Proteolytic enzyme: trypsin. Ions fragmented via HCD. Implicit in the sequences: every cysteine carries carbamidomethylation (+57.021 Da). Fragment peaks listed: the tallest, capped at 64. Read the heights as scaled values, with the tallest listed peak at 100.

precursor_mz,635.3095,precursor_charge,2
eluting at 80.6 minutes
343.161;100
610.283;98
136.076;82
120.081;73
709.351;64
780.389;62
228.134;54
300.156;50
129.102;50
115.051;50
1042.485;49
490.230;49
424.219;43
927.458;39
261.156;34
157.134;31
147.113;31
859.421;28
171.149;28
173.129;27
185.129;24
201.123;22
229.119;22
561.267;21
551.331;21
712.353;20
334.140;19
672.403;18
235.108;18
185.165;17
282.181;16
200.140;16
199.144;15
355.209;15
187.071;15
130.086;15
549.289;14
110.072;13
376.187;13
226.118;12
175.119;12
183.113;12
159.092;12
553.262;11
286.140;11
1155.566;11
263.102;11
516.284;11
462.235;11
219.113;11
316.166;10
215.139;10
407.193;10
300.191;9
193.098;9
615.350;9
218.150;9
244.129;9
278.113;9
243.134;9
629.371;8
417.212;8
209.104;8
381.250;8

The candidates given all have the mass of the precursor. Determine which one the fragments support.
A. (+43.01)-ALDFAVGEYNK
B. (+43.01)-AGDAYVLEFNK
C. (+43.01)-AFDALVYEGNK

(+43.01)-ALDFAVGEYNK, listed as A.

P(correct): 0.99
Assigned peaks: b1 115.051, Imm-F 120.081, y1-18 129.102, y1-17 130.086, Imm-Y 136.076, y1 147.113, GE internal 187.071, a2 200.140, LD-28 internal 201.123, FA internal 219.113, b2 228.134, LD internal 229.119, DF-28 internal 235.108, y2-17 244.129, y2 261.156, DF internal 263.102, YN internal 278.113, VGE internal 286.140, DFA internal 334.140, b3 343.161, LDF internal 376.187, y3-17 407.193, y3 424.219, a4 462.235, b4 490.230, y4 553.262, b5 561.267, y5 610.283, y6 709.351, y7 780.389, y8 927.458, y9 1042.485, y10 1155.566